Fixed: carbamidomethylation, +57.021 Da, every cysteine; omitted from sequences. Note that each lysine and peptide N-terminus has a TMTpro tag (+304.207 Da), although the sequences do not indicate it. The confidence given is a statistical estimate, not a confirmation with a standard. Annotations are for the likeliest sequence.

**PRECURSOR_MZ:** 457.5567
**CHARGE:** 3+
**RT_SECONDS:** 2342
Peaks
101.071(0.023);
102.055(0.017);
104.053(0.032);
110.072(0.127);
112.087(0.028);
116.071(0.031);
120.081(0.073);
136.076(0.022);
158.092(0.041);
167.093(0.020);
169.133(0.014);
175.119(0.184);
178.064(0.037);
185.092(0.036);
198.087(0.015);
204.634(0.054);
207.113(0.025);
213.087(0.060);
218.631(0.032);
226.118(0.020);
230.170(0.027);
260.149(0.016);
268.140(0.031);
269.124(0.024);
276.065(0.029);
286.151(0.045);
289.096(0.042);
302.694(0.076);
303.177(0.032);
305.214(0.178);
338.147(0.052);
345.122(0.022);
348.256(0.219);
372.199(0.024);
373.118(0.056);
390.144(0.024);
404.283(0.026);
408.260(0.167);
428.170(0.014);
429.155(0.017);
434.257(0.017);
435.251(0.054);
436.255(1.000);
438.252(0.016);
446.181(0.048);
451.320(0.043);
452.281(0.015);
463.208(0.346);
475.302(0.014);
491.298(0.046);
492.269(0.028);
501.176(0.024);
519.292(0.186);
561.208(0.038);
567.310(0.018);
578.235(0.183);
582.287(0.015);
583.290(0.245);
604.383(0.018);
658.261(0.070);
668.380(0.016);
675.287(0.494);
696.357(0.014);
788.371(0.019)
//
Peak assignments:
* 101.071 = Q immonium
* 104.053 = M immonium
* 112.087 = R-NH3 immonium
* 158.092 = y1-NH3
* 175.119 = y1
* 185.092 = internal PD-CO
* 213.087 = internal PD
* 276.065 = internal DC
* 286.151 = y2-NH3
* 289.096 = internal CQ
* 303.177 = y2
* 305.214 = cleaved tag
* 338.147 = y5++
* 373.118 = internal PDC
* 408.260 = a1
* 436.255 = b1
* 446.181 = y3-NH3
* 463.208 = y3
* 501.176 = internal PDCQ
* 519.292 = b2-CH4SO
* 561.208 = y4-NH3
* 578.235 = y4
* 583.290 = b2
* 658.261 = y5-NH3
* 668.380 = a3
* 675.287 = y5
* 788.371 = y6
Likeliest peptide: MM(+15.99)IPDCQR
Conf.: secure
Alternatives: none found
Modified residues: oxidation on M2 | Theoretical neutral mass: 1369.6477 Da | Share of listed intensity explained: 74% | Bonds covered: 7 of 7 | Protein's organism: Homo sapiens | Observed mass: 1369.648 Da | Order not shown by the fragments: none

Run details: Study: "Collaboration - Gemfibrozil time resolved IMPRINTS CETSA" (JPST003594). Origin (species): Homo sapiens. Sample conditions: strain: PC3; fraction: 8. Cleavage enzyme: trypsin. Run on Q Exactive, fragmented with HCD.